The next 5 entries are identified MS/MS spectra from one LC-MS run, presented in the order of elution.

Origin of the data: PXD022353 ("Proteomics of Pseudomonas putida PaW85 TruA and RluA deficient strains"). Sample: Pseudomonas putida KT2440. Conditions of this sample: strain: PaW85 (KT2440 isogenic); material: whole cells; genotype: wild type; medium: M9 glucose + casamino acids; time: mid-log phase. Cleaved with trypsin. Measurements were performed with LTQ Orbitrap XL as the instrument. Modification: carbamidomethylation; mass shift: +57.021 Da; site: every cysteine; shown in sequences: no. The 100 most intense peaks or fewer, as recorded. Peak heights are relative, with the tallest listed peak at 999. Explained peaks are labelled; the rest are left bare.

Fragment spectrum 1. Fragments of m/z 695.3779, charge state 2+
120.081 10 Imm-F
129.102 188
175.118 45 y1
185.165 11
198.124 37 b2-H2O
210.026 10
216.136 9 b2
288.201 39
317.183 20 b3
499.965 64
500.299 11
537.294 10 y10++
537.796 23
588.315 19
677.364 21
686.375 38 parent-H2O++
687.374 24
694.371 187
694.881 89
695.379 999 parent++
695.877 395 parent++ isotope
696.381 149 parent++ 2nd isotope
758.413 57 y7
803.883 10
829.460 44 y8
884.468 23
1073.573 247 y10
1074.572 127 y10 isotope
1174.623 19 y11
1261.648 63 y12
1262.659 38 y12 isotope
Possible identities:
#1 KSTPFAAQIAAER | 0.99

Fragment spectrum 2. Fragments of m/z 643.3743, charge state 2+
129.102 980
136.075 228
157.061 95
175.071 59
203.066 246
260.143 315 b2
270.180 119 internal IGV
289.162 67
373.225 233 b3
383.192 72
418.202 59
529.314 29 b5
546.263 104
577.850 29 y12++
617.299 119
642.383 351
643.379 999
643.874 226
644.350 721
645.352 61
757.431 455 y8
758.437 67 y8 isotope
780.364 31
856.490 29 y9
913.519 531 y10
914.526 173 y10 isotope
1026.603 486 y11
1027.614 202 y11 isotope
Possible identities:
#1 MKIGVIGGGQLGR | 0.90
Probable second peptide in the scan: SDADLQKSWDYAQEGGR, charge 3, m/z 642.62; its peaks: 203.07 is b2, 289.16 is y3, 418.20 is y4, 546.26 is y5, 617.30 is y6, 780.36 is y7

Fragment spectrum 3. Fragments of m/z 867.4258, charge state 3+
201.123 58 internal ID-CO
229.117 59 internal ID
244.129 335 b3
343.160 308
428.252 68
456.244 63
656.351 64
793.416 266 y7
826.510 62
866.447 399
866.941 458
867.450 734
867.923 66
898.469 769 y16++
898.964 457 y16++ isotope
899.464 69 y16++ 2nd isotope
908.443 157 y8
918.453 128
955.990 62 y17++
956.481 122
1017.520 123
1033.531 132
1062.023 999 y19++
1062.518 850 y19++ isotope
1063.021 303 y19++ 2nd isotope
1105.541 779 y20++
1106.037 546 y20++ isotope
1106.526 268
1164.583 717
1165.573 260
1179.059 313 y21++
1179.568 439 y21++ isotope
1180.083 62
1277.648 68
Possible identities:
#1 SGVFSPDDPSRYTGLIDGLVAYDR | 0.90

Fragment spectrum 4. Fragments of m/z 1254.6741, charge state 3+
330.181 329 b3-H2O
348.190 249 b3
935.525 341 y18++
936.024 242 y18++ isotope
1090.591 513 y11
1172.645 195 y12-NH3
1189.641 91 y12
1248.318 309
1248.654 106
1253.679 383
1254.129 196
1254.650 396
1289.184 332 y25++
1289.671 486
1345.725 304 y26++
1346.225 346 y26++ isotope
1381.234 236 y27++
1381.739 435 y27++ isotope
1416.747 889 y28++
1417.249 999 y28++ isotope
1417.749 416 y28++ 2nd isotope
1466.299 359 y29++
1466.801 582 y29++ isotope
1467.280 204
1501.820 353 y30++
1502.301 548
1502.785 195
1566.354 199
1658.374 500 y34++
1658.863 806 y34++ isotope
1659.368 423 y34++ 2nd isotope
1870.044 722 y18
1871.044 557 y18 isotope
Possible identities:
#1 VFTVGGAQAVAALAYGTESVPQVDKIVGPGNIYVATAK | 0.90

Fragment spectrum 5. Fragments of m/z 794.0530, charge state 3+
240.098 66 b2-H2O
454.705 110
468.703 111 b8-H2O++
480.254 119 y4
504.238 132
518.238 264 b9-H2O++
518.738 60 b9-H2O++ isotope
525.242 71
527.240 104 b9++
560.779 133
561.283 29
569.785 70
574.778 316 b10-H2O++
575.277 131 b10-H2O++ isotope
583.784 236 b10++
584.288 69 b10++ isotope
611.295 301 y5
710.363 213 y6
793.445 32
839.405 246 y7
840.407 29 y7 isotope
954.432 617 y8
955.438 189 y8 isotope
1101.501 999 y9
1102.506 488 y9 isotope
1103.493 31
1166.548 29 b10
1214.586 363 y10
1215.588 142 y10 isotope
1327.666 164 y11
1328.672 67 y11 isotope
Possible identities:
#1 EQCDKHGVVLIFDEVMTGFR | 0.90